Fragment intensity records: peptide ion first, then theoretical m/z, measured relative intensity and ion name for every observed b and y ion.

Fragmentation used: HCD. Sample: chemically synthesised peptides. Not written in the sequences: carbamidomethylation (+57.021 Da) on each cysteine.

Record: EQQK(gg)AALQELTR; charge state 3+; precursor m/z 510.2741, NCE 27
175.119	7	y1
258.108	11	b2
276.167	13	y2
323.680	8	y5²⁺
350.175	2	b5²⁺
380.222	11	y6²⁺
385.693	2	b6²⁺
386.167	1	b3
389.251	28	y3
442.235	6	b7²⁺
518.293	72	y4
572.328	14	y9²⁺
636.357	9	y10²⁺
646.352	100	y5
699.342	3	b5
759.436	34	y6
770.379	9	b6
830.473	18	y7
883.463	4	b7
901.510	8	y8

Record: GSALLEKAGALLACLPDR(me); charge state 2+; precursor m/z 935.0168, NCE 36
189.135	36	y1
216.098	25	b3
329.182	45	b4
401.214	16	y3
442.266	13	b5
514.298	6	y4
571.309	2	b6
649.866	14	y12²⁺
674.329	12	y5
699.404	3	b7
714.387	3	y13²⁺
745.366	21	y6
770.441	19	b8
827.462	2	b9
858.450	29	y7
898.499	6	b10
971.534	27	y8
1042.571	19	y9
1099.593	95	y10
1170.630	100	y11
1298.725	42	y12
1427.767	39	y13
1540.852	12	y14

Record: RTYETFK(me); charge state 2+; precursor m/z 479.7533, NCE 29
161.128	100	y1
258.156	1	b2
308.197	26	y2
409.245	54	y3
421.219	5	b3
538.287	6	y4
550.262	56	b4
651.310	48	b5
701.350	17	y5
798.378	57	b6
802.398	28	y6

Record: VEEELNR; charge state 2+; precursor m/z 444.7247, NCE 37
175.119	41	y1
229.118	26	b2
289.162	18	y2
358.161	2	b3
402.246	38	y3
531.289	38	y4
660.331	100	y5
789.374	57	y6

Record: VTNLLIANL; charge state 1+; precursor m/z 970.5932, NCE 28
201.123	2	b2
246.145	7	y2
315.166	27	b3
317.182	5	y3
428.250	76	b4
430.266	7	y4
541.334	100	b5
543.350	5	y5
654.419	41	b6
656.434	2	y6
725.456	20	b7
839.499	8	b8

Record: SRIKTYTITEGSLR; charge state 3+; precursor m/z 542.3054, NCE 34
175.119	31	y1
244.140	5	b2
288.203	2	y2
293.687	3	b5²⁺
331.677	3	y6²⁺
357.224	4	b3
425.743	6	b7²⁺
432.257	48	y4
482.285	4	b8²⁺
485.319	11	b4
532.809	2	b9²⁺
561.299	40	y5
586.367	7	b5
597.330	1	b10²⁺
662.347	100	y6
749.430	6	b6
775.431	23	y7
850.478	7	b7
876.479	11	y8
963.562	2	b8
1039.542	1	y9

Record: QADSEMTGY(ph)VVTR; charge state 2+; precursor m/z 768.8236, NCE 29
175.119	10	y1
200.103	14	b2
276.167	12	y2
315.130	10	b3
375.235	9	y3
402.162	3	b4
474.303	12	y4
531.205	5	b5
717.333	8	y5
774.355	67	y6
875.402	100	y7
1006.443	71	y8
1135.485	14	y9
1222.517	23	y10
1337.544	20	y11

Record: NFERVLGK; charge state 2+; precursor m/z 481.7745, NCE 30
147.113	35	y1
204.134	76	y2
262.119	21	b2
317.218	18	y3
351.219	6	y6²⁺
391.161	6	b3
424.753	62	y7²⁺
547.262	18	b4
572.388	21	y5
646.331	29	b5
701.430	100	y6
759.415	59	b6
816.436	50	b7
848.499	26	y7

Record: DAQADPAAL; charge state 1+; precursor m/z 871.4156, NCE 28
187.071	5	b2
203.139	3	y2
274.176	2	y3
315.130	31	b3
371.229	100	y4
386.167	14	b4
486.256	12	y5
501.194	22	b5
557.293	2	y6
598.247	3	b6
669.284	17	b7
685.352	2	y7
740.321	33	b8

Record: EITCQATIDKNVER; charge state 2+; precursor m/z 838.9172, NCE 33
175.119	26	y1
243.134	25	b2
304.162	12	y2
344.182	11	b3
403.230	10	y3
487.767	1	y8²⁺
504.212	5	b4
517.273	24	y4
523.285	4	y9²⁺
587.315	9	y10²⁺
632.271	4	b5
645.368	67	y5
667.330	41	y11²⁺
703.308	6	b6
717.854	85	y12²⁺
760.395	59	y6
774.396	9	y13²⁺
804.356	4	b7
873.479	41	y7
974.527	85	y8
1045.564	100	y9
1173.622	40	y10
1333.653	20	y11
1434.701	18	y12

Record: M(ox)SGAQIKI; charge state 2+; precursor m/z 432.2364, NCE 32
132.102	37	y1
235.075	37	b2
251.173	2	y4²⁺
260.197	100	y2
286.692	2	y5²⁺
292.096	12	b3
363.133	22	b4
366.689	4	b7²⁺
373.281	31	y3
491.192	23	b5
501.340	22	y4
572.377	13	y5
604.276	5	b6
629.398	37	y6
716.430	28	y7